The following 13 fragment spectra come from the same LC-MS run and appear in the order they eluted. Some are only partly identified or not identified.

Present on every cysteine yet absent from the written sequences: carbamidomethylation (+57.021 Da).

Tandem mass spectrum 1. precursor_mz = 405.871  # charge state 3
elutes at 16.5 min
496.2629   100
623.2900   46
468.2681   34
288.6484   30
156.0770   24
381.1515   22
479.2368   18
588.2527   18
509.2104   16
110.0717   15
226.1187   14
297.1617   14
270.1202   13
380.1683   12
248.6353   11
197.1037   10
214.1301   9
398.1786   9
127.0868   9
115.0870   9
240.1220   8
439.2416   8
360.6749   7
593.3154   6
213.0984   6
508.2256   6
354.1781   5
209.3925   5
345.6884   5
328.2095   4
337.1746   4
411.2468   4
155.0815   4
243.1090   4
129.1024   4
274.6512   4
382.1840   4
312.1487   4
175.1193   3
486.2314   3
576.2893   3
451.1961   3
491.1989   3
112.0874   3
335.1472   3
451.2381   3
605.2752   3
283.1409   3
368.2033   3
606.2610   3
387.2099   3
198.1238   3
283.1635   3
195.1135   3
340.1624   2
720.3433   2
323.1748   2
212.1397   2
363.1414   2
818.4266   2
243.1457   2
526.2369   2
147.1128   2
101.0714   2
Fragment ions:
- 156.0770: y1 +H
- 213.0984: y2 +G
- 270.1202: y3 +G
- 398.1786: y4 +Q
- 526.2369: y5 +Q
- 623.2900: y6 +P
- 312.1487: y6(2+)
- 720.3433: y7 +P
- 360.6749: y7(2+)
- 214.1301: b2 +GR
- 439.2416: b4 +PQ
- 496.2629: b5 +G
- 248.6353: b5(2+)
- 593.3154: b6 +P
- 297.1617: b6(2+)
- 345.6884: b7(2+) +P
- 818.4266: b8 +Q
- 380.1683: y4-18
- 381.1515: y4-17
- 509.2104: y5-17
- 606.2610: y6-17
- 197.1037: b2-17
- 479.2368: b5-17
- 240.1220: b5-17(2+)
- 576.2893: b6-17
- 288.6484: b6-17(2+)
- 337.1746: b7-17(2+)
- 411.2468: a4
- 468.2681: a5
- 127.0868: int GP-28
- 155.0815: int GP
- 195.1135: int PP
- 198.1238: int PQ-28
- 226.1187: int PQ
- 243.1090: int QGG
- 283.1409: int PQG
- 354.1781: int PQQ
- 101.0714: immonium Q
- 110.0717: immonium H
- 112.0874: immonium R-17
Possible identities:
- GRPQGPPQQGGH, near certain
Molecular formula: C50H78N20O16
Share of listed intensity explained: 84%
Protein: Salivary acidic proline-rich phosphoprotein 1/2 (PRH1, P02810)
Species: Homo sapiens
Neutral mass: 1214.591 Da
Residues the ladder does not order: G1-R2, P3-Q4

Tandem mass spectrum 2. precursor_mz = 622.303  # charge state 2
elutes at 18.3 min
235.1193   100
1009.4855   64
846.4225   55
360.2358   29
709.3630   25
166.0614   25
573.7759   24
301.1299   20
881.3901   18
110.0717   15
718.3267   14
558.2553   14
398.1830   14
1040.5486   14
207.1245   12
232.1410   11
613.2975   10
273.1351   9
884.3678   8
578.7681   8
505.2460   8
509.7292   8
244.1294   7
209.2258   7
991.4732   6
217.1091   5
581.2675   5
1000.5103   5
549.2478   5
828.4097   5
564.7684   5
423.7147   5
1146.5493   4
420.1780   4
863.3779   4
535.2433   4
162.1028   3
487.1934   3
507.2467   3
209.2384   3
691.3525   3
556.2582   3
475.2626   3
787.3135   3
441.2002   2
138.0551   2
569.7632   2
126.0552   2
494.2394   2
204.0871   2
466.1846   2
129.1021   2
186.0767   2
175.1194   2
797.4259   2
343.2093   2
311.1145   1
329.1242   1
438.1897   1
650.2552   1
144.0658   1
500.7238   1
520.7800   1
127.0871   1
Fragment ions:
- 360.2358: y3 +GRK
- 475.2626: y4 +D
- 709.3630: y6 +SF
- 846.4225: y7 +H
- 423.7147: y7(2+)
- 1009.4855: y8 +Y
- 505.2460: y8(2+)
- 1146.5493: y9 +H
- 573.7759: y9(2+)
- 235.1193: b2 +PH
- 398.1830: b3 +Y
- 535.2433: b4 +H
- 884.3678: b7 +SFD
- 549.2478: b9(2+) +GR
- 129.1021: y1-18
- 343.2093: y3-17
- 691.3525: y6-18
- 828.4097: y7-18
- 991.4732: y8-18
- 564.7684: y9-18(2+)
- 217.1091: b2-18
- 207.1245: a2
- 507.2467: a4
- 613.2975: parent-18(2+)
- 273.1351: int HY-28
- 301.1299: int HY
- 438.1897: int HYH
- 487.1934: int HSFD
- 110.0717: immonium H
Possible identities:
- PHYHSFDGRK, near certain
Molecular formula: C56H78N18O15
Share of listed intensity explained: 71%
Protein: IgGFc-binding protein (FCGBP, Q9Y6R7)
Species: Homo sapiens
Neutral mass: 1242.591 Da
Residues the ladder does not order: S5-F6, G8-R9

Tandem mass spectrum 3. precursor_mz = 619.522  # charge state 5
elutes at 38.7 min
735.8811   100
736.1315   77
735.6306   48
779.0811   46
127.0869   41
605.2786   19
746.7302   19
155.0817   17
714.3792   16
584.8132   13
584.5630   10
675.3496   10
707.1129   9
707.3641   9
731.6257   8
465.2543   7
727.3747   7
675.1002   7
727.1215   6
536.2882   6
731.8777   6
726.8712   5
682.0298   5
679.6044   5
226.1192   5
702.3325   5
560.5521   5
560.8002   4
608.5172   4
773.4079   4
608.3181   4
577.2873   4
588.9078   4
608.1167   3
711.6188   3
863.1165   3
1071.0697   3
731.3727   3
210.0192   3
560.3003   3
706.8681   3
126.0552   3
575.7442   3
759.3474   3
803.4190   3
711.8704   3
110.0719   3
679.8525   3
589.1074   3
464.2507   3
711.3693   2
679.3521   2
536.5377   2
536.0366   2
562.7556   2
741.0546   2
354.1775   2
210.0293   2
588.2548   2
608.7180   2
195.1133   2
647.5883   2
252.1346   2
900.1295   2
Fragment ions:
- 803.4190: y15(2+)
- 682.0298: y19(3+)
- 1071.0697: y20(2+) +P
- 714.3792: y20(3+)
- 746.7302: y21(3+) +P
- 779.0811: y22(3+) +P
- 608.1167: y29(5+)
- 155.0817: b2 +GP
- 252.1346: b3 +P
- 759.3474: b8
- 127.0869: a2
- 195.1133: int PP
- 226.1192: int PQ
- 354.1775: int PQQ
- 605.2786: int PQQGGH
- 110.0719: immonium H
- 608.3181: y29(5+) iso1
- 608.5172: y29(5+) iso2
- 608.7180: y29(5+) iso3
Possible identities:
- GPPQQGGHPPPPQGRPQGPPQQGGHPRPPR, toss-up
Neutral mass: 3092.574 Da

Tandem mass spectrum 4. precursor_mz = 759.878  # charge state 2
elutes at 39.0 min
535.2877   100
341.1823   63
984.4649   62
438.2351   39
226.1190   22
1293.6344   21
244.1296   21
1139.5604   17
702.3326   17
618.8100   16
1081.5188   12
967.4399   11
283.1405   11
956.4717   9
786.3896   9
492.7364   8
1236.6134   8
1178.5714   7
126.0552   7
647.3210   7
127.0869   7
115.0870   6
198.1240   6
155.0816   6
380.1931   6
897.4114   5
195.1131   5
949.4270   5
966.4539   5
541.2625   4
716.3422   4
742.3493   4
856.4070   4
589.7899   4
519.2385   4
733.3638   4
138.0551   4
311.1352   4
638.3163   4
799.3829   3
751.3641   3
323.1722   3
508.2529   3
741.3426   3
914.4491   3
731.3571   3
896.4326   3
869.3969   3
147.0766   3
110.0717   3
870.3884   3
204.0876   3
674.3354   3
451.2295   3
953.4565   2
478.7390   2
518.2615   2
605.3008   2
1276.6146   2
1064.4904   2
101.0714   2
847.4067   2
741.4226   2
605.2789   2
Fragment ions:
- 147.0766: y1 +Q
- 244.1296: y2 +P
- 341.1823: y3 +P
- 438.2351: y4 +P
- 535.2877: y5 +P
- 786.3896: y8 +GGH
- 914.4491: y9 +Q
- 1139.5604: y11 +PQ
- 1236.6134: y12 +P
- 618.8100: y12(2+)
- 1293.6344: y13 +G
- 647.3210: y13(2+)
- 226.1190: b2 +PQ
- 283.1405: b3 +G
- 380.1931: b4 +P
- 605.3008: b6 +PQ
- 733.3638: b7 +Q
- 847.4067: b9 +GG
- 984.4649: b10 +H
- 492.7364: b10(2+)
- 1081.5188: b11 +P
- 541.2625: b11(2+)
- 1178.5714: b12 +P
- 589.7899: b12(2+)
- 638.3163: b13(2+) +P
- 323.1722: y3-18
- 518.2615: y5-17
- 1276.6146: y13-17
- 716.3422: b7-17
- 966.4539: b10-18
- 967.4399: b10-17
- 1064.4904: b11-17
- 198.1240: a2
- 956.4717: a10
- 751.3641: parent-17(2+)
- 127.0869: int GP-28
- 155.0816: int GP
- 195.1131: int PP
- 451.2295: int PPQQ
- 508.2529: int PPQQG
- 605.2789: int PQQGGH
- 101.0714: immonium Q
- 110.0717: immonium H
Possible identities:
- PQGPPQQGGHPPPPQ, near certain
Molecular formula: C67H99N21O20
Share of listed intensity explained: 86%
Protein: Salivary acidic proline-rich phosphoprotein 1/2 (PRH1, P02810)
Residues: 91-105
Species: Homo sapiens
Neutral mass: 1517.741 Da
Residues the ladder does not order: P1-Q2, P5-Q6

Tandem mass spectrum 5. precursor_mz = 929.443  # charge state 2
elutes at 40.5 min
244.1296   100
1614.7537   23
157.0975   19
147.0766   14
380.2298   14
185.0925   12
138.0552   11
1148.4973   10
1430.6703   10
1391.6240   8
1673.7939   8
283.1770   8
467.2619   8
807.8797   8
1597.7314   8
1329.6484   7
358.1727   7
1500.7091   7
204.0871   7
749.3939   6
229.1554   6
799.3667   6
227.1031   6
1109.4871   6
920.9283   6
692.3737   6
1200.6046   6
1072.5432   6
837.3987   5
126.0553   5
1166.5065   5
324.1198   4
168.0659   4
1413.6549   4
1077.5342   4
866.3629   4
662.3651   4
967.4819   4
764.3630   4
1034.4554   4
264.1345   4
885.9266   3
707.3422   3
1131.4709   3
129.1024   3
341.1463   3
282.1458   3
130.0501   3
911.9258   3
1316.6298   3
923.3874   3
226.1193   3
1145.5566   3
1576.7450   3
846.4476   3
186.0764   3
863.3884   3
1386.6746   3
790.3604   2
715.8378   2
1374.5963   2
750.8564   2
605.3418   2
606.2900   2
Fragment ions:
- 147.0766: y1 +Q
- 244.1296: y2 +P
- 358.1727: y3 +N
- 1109.4871: y10
- 1166.5065: y11 +G
- 1391.6240: y13 +PQ
- 1576.7450: y15 +GK
- 1673.7939: y16 +P
- 837.3987: y16(2+)
- 885.9266: y17(2+) +P
- 185.0925: b2 +SP
- 282.1458: b3 +P
- 467.2619: b5 +GK
- 692.3737: b7 +PQ
- 749.3939: b8 +G
- 846.4476: b9 +P
- 1072.5432: b11 +PQ[Deamidated]
- 1200.6046: b12 +Q
- 1329.6484: b13 +E
- 1386.6746: b14 +G
- 1500.7091: b15 +N
- 750.8564: b15(2+)
- 1614.7537: b16 +N
- 807.8797: b16(2+)
- 130.0501: y1-17
- 226.1193: y2-18
- 227.1031: y2-17
- 341.1463: y3-17
- 1148.4973: y11-18
- 1374.5963: y13-17
- 264.1345: b3-18
- 1597.7314: b16-17
- 799.3667: b16-17(2+)
- 157.0975: a2
- 920.9283: parent-17(2+)
- 283.1770: int PGK
- 380.2298: int PPGK
- 605.3418: int PPGKPQ
- 606.2900: int PQGPPQ[Deamidated]
Possible identities:
- SPPGKPQGPPQ[Deamidated]QEGNNPQ, very likely
Molecular formula: C78H120N24O29
Share of listed intensity explained: 77%
Neutral mass: 1856.871 Da
Residues the ladder does not order: G4-K5, P6-Q7, P10-Q11

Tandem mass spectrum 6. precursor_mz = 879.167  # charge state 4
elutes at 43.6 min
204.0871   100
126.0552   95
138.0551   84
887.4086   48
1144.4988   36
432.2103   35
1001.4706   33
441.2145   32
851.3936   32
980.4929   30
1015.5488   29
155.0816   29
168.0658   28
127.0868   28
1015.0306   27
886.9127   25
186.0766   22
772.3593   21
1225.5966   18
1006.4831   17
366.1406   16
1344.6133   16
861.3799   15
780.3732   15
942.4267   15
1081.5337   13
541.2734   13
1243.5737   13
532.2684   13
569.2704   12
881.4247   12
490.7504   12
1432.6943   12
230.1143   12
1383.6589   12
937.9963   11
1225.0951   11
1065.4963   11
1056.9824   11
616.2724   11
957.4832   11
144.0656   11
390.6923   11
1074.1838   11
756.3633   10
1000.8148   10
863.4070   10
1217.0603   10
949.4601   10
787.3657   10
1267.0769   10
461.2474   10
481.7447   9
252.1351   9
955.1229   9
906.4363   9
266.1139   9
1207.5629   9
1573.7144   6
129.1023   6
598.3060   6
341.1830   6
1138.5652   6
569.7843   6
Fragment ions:
- 461.2474: y4
- 598.3060: y5 +H
- 1144.4988: y10
- 1243.5737: y11 +V
- 1344.6133: y12 +T
- 1573.7144: y14 +TQ
- 787.3657: y14(2+)
- 851.3936: y16(2+) +GA
- 886.9127: y17(2+) +A
- 1001.4706: y19(2+) +TQ
- 1065.4963: y20(2+) +Q
- 1267.0769: y25(2+)
- 780.3732: b7
- 390.6923: b7(2+)
- 881.4247: b8 +T
- 441.2145: b8(2+)
- 980.4929: b9 +V
- 490.7504: b9(2+)
- 1081.5337: b10 +T
- 541.2734: b10(2+)
- 1138.5652: b11 +G
- 569.7843: b11(2+)
- 1225.5966: b12 +S
- 1383.6589: b14 +GT
- 756.3633: b15(2+) +Q
- 906.4363: b18(2+) +TQA
- 942.4267: y18-17(2+)
- 1056.9824: y20-17(2+)
- 863.4070: b8-18
- 432.2103: b8-18(2+)
- 481.7447: b9-18(2+)
- 532.2684: b10-18(2+)
- 230.1143: int QT
- 887.4086: y17(2+) iso1
Possible identities:
- RAHQTGETVTGSGTQTQAGATQTVEQDSSHQTGR isolated at M+1, very likely
Molecular formula: C138H226N50O58
Share of listed intensity explained: 45%
Protein: Cornulin (CRNN, Q9UBG3)
Residues: 219-252
Species: Homo sapiens
Neutral mass: 3512.639 Da (M+1 peak)
Residues the ladder does not order: R1-E7, G13-T14, T16-Q17, G19-A20, T21-Q22, E25-S29, Q31-R34

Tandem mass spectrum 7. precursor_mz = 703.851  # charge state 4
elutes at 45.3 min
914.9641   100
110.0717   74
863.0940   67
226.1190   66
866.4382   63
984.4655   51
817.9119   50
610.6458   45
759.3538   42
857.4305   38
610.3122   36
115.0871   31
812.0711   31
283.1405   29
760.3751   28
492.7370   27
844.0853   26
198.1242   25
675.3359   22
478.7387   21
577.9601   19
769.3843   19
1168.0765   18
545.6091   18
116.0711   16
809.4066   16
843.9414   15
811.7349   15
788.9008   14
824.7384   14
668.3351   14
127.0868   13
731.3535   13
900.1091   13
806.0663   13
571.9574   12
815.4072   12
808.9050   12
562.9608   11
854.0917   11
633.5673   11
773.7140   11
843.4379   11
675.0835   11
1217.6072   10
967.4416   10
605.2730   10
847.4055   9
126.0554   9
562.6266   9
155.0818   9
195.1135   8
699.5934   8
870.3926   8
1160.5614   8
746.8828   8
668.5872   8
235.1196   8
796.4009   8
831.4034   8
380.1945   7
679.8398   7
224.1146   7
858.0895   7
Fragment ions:
- 116.0711: y1 +P
- 769.3843: y15(2+)
- 817.9119: y16(2+) +P
- 545.6091: y16(3+)
- 866.4382: y17(2+) +P
- 577.9601: y17(3+)
- 914.9641: y18(2+) +P
- 610.3122: y18(3+)
- 811.7349: y24(3+)
- 844.0853: y25(3+) +P
- 863.0940: y26(3+) +G
- 226.1190: b2 +PQ
- 283.1405: b3 +G
- 380.1945: b4 +P
- 847.4055: b9
- 984.4655: b10 +H
- 492.7370: b10(2+)
- 857.4305: b17(2+)
- 571.9574: b17(3+)
- 854.0917: b26(3+)
- 235.1196: y2-18
- 967.4416: b10-17
- 1160.5614: b12-18
- 198.1242: a2
- 699.5934: parent-17(4+)
- 127.0868: int GP-28
- 155.0818: int GP
- 195.1135: int PP
- 110.0717: immonium H
- 610.6458: y18(3+) iso1
- 812.0711: y24(3+) iso1
Possible identities:
- PQGPPQQGGHPPPPQGRPQGPPQQGGHP, very likely
Molecular formula: C122H182N42O36
Share of listed intensity explained: 67%
Protein: Salivary acidic proline-rich phosphoprotein 1/2 (PRH1, P02810)
Residues: 91-118
Species: Homo sapiens
Neutral mass: 2811.375 Da
Residues the ladder does not order: P1-Q2, P5-G9, P14-R17, P18-G26

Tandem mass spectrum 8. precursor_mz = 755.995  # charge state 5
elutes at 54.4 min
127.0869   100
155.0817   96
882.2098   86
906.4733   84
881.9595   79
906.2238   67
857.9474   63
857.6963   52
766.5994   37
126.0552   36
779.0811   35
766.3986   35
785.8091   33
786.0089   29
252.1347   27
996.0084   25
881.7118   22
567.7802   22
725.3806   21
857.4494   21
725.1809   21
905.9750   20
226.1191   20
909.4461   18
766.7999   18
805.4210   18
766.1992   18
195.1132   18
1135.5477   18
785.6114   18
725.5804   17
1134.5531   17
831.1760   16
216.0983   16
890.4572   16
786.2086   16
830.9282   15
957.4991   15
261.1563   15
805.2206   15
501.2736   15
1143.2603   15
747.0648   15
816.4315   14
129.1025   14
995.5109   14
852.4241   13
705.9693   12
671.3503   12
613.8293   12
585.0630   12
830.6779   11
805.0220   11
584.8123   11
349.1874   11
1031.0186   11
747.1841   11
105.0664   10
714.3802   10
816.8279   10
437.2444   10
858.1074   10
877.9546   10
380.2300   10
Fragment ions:
- 261.1563: y2 +NK
- 852.4241: y8
- 909.4461: y9 +G
- 1134.5531: y11 +PQ
- 567.7802: y11(2+)
- 995.5109: y20(2+)
- 155.0817: b2 +GP
- 252.1347: b3 +P
- 349.1874: b4 +P
- 129.1025: y1-18
- 127.0869: a2
- 380.2300: int PPGK
- 996.0084: y20(2+) iso1
- 1135.5477: y11 iso1
Possible identities:
- GPPPPPGKPQGPPPQGGNKPQGPPPPGKPQGPPPQGDNK isolated at M+1, long shot
- GPPPPPGKPQGPPPQGGN[Deamidated]KPQGPPPPGKPQGPPPQGDNK, long shot
- GPPPPPGKPQGPPPQ[Deamidated]GGNKPQGPPPPGKPQGPPPQGDNK, long shot
- GPPPPPGKPQ[Deamidated]GPPPQGGNKPQGPPPPGKPQGPPPQGDNK, long shot
Neutral mass: 3774.939 Da (M+1 peak)

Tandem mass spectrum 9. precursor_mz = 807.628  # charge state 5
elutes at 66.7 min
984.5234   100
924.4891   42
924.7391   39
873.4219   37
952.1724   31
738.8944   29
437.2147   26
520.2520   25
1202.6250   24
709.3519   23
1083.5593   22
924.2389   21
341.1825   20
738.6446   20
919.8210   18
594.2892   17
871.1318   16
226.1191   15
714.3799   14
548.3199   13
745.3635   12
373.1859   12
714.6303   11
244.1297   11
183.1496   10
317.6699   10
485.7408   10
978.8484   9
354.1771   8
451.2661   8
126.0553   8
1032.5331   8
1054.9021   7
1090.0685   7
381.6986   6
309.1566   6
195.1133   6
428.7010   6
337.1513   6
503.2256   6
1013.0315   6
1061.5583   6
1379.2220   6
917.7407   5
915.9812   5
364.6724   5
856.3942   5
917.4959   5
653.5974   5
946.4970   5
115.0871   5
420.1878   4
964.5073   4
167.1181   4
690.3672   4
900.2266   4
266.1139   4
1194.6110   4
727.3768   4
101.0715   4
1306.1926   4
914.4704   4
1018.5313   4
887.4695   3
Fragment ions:
- 244.1297: y2 +PQ
- 341.1825: y3 +P
- 915.9812: y17(2+)
- 964.5073: y18(2+) +P
- 1013.0315: y19(2+) +P
- 1061.5583: y20(2+) +P
- 1090.0685: y21(2+) +G
- 1202.6250: y23(2+) +PQ
- 887.4695: y26(3+) +AGK
- 1379.2220: y27(2+) +P
- 919.8210: y27(3+)
- 952.1724: y28(3+) +P
- 984.5234: y29(3+) +P
- 195.1133: b2 +PP
- 520.2520: b6
- 745.3635: b8 +PQ
- 873.4219: b9 +Q
- 1083.5593: b11 +PL
- 226.1191: y2-18
- 503.2256: b6-17
- 856.3942: b9-17
- 167.1181: a2
- 309.1566: int PPGG
- 354.1771: int PQQ
- 437.2147: int PPQGG
- 451.2661: int PPAGK
- 548.3199: int PPPAGK
- 101.0715: immonium Q
Possible identities:
- PPPGGNPQQPLPPPAGKPQGPPPPPQGGRPHRPPQGQPPQ, very likely
Molecular formula: C181H277N57O49
Share of listed intensity explained: 53%
Protein: Basic salivary proline-rich protein 3 (PRB3, Q04118)
Residues: 312-351
Species: Homo sapiens
Neutral mass: 4033.104 Da
Residues the ladder does not order: P3-N6, P7-Q8, P10-L11, A15-K17, P18-Q19, P24-Q37, P39-Q40

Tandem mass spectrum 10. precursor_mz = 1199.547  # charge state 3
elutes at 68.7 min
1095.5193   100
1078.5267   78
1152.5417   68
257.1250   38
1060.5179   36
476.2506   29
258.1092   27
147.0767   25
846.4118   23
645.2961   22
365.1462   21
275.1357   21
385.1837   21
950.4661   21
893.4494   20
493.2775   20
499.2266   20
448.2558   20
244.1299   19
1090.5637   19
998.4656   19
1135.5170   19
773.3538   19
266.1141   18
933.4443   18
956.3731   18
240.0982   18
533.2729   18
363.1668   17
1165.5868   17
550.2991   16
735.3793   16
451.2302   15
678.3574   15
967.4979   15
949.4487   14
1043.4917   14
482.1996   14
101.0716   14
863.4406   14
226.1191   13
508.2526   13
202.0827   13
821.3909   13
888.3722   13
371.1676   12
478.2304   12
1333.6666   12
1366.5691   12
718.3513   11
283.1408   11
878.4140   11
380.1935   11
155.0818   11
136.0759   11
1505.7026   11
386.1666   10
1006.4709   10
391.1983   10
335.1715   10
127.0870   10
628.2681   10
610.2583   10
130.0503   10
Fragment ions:
- 147.0767: y1 +Q
- 275.1357: y2 +Q
- 645.2961: y6
- 773.3538: y7 +Q
- 998.4656: y9 +PQ
- 1095.5193: y10 +P
- 1152.5417: y11 +G
- 283.1408: b3 +QGP
- 380.1935: b4 +P
- 493.2775: b5 +L
- 550.2991: b6 +G
- 735.3793: b8 +GQ
- 863.4406: b9 +Q
- 950.4661: b10 +S
- 1078.5267: b11 +Q
- 1505.7026: b16
- 130.0503: y1-17
- 257.1250: y2-18
- 258.1092: y2-17
- 385.1837: y3-18
- 386.1666: y3-17
- 628.2681: y6-17
- 1135.5170: y11-17
- 266.1141: b3-17
- 363.1668: b4-17
- 476.2506: b5-17
- 533.2729: b6-17
- 718.3513: b8-17
- 846.4118: b9-17
- 933.4443: b10-17
- 1060.5179: b11-18
- 101.0716: a1
- 127.0870: int GP-28
- 155.0818: int GP
- 226.1191: int QP
- 371.1676: int GGQQ
- 451.2302: int PPQQ
- 508.2526: int PQQGP
Possible identities:
- QGPPLGGQQSQPSAGDGNQDDGPQQGPPQQGGQQQQ, very likely
Molecular formula: C144H222N50O59
Share of listed intensity explained: 69%
Neutral mass: 3595.619 Da
Residues the ladder does not order: Q1-P3, G7-Q8, P12-D16, G17-Q25, P28-Q29, G31-Q34

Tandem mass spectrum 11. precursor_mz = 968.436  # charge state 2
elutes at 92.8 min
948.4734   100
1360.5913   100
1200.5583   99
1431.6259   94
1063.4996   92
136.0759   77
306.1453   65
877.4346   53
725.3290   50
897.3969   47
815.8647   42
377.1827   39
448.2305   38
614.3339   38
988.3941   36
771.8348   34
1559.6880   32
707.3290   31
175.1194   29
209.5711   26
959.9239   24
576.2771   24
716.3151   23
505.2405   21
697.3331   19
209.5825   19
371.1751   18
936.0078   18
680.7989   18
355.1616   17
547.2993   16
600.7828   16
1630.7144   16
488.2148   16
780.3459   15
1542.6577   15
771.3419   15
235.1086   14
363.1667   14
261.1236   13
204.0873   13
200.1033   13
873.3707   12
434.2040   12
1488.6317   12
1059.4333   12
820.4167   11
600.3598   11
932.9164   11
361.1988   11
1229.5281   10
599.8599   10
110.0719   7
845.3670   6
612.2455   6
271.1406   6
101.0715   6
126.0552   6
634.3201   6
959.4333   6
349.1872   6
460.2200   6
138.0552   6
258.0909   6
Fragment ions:
- 175.1194: y1 +R
- 361.1988: y2 +W
- 448.2305: y3 +S
- 547.2993: y4 +V
- 707.3290: y5 +C
- 820.4167: y6 +L
- 877.4346: y7 +G
- 948.4734: y8 +A
- 1063.4996: y9 +D
- 1200.5583: y10 +H
- 600.7828: y10(2+)
- 1360.5913: y11 +C
- 680.7989: y11(2+)
- 1431.6259: y12 +A
- 716.3151: y12(2+)
- 1559.6880: y13 +Q
- 780.3459: y13(2+)
- 1630.7144: y14 +A
- 815.8647: y14(2+)
- 897.3969: y15(2+) +Y
- 932.9164: y16(2+) +A
- 306.1453: b3 +AAY
- 377.1827: b4 +A
- 505.2405: b5 +Q
- 576.2771: b6 +A
- 873.3707: b8 +CH
- 988.3941: b9 +D
- 1059.4333: b10 +A
- 1229.5281: b12 +GL
- 1488.6317: b14 +CV
- 1542.6577: y13-17
- 771.3419: y13-18(2+)
- 771.8348: y13-17(2+)
- 488.2148: b5-17
- 349.1872: a4
- 845.3670: a8
- 959.4333: parent-18(2+)
- 959.9239: parent-17(2+)
- 200.1033: int AQ
- 235.1086: int AY
- 271.1406: int AQA
- 363.1667: int YAQ
- 434.2040: int AYAQ
- 460.2200: int LCVS
- 101.0715: immonium Q
- 110.0719: immonium H
- 136.0759: immonium Y
Possible identities:
- AAYAQACHDAGLCVSWR, near certain
Molecular formula: C82H122N26O25S2
Share of listed intensity explained: 83%
Protein: Mucin-5B (MUC5B, Q9HC84)
Residues: 1130-1146
Species: Homo sapiens
Neutral mass: 1934.857 Da
Residues the ladder does not order: none

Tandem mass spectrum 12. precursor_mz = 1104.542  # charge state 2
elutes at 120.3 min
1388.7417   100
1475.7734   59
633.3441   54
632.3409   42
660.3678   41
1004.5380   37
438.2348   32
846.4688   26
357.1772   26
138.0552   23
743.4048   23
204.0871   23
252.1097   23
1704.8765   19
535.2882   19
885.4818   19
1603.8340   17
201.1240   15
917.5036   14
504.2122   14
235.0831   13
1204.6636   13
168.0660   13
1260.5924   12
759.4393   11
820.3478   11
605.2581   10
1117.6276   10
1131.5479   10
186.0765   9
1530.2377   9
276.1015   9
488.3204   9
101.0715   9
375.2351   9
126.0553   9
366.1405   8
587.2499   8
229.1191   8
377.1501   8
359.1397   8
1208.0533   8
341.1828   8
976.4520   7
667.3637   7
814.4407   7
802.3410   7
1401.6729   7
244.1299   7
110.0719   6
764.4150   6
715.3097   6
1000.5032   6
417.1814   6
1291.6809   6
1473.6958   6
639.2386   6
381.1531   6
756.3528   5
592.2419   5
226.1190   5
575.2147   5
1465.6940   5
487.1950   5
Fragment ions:
- 488.3204: y4
- 660.3678: y6 +GD
- 759.4393: y7 +V
- 846.4688: y8 +S
- 917.5036: y9 +A
- 1004.5380: y10 +S
- 1117.6276: y11 +L
- 1204.6636: y12 +S
- 1291.6809: y13 +S
- 1388.7417: y14 +P
- 1475.7734: y15 +S
- 1603.8340: y16 +Q
- 1704.8765: y17 +T
- 229.1191: b2 +DI
- 357.1772: b3 +Q
- 504.2122: b4 +M[Oxidation]
- 605.2581: b5 +T
- 820.3478: b7 +QS
- 587.2499: b5-18
- 715.3097: b6-18
- 756.3528: b7-64
- 802.3410: b7-18
- 201.1240: a2
- 226.1190: int SVG-18
- 244.1299: int SVG
- 276.1015: int QM[Oxidation]
- 359.1397: int QM[Oxidation]T-18
- 377.1501: int QM[Oxidation]T
- 101.0715: immonium Q
Possible identities:
- DIQM[Oxidation]TQSPSSLSASVGDRVTI, very likely
Molecular formula: C90H154N26O36S
Share of listed intensity explained: 53%
Neutral mass: 2207.069 Da
Residues the ladder does not order: D1-I2, G16-D17, R18-I21

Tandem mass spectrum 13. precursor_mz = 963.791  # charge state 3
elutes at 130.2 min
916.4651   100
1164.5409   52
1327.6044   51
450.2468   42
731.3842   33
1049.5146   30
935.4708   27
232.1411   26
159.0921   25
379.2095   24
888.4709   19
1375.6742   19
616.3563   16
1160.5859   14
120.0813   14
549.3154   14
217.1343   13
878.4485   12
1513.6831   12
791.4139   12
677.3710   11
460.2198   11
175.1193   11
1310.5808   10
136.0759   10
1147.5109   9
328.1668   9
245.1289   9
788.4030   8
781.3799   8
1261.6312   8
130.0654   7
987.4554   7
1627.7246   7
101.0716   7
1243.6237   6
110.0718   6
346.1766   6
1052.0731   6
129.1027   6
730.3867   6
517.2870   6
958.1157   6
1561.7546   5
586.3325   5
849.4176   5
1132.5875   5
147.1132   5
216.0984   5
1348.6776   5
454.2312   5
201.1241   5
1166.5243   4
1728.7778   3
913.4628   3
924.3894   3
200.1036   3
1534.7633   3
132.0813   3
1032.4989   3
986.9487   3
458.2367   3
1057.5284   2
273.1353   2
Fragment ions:
- 175.1193: y1 +R
- 232.1411: y2 +G
- 379.2095: y3 +F
- 450.2468: y4 +A
- 549.3154: y5 +V
- 677.3710: y6 +Q
- 791.4139: y7 +N
- 878.4485: y8 +S
- 935.4708: y9 +G
- 1049.5146: y10 +N
- 1164.5409: y11 +D
- 1327.6044: y12 +Y
- 1513.6831: y13 +W
- 1627.7246: y14 +N
- 1728.7778: y15 +T
- 986.9487: y17(2+) +PF
- 517.2870: b4
- 616.3563: b5 +V
- 731.3842: b6 +D
- 788.4030: b7 +G
- 916.4651: b8 +Q
- 1160.5859: b10 +PF
- 1261.6312: b11 +T
- 1375.6742: b12 +N
- 1561.7546: b13 +W
- 781.3799: b13(2+)
- 1147.5109: y11-17
- 1310.5808: y12-17
- 1243.6237: b11-18
- 888.4709: a8
- 1132.5875: a10
- 216.0984: int TN
- 217.1343: int PF-28
- 245.1289: int PF
- 328.1668: int PFT-18
- 346.1766: int PFT
- 460.2198: int PFTN
- 101.0716: immonium Q
- 120.0813: immonium F
- 136.0759: immonium Y
- 159.0921: immonium W
- 987.4554: y17(2+) iso1
Possible identities:
- FRNVVDGQPFTNWYDNGSNQVAFGR isolated at M+1, very likely
Molecular formula: C129H182N38O39
Share of listed intensity explained: 88%
Neutral mass: 2888.351 Da (M+1 peak)
Residues the ladder does not order: F1-V4, P9-F10

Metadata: Sampled organism(s): Homo sapiens. Experimental condition: material: stimulated saliva; extract: LysC and trypsin digest; method: nano-LC C18 reversed phase, Q Exactive HF, top12 DDA HCD. The technique used to fragment the peptides was HCD.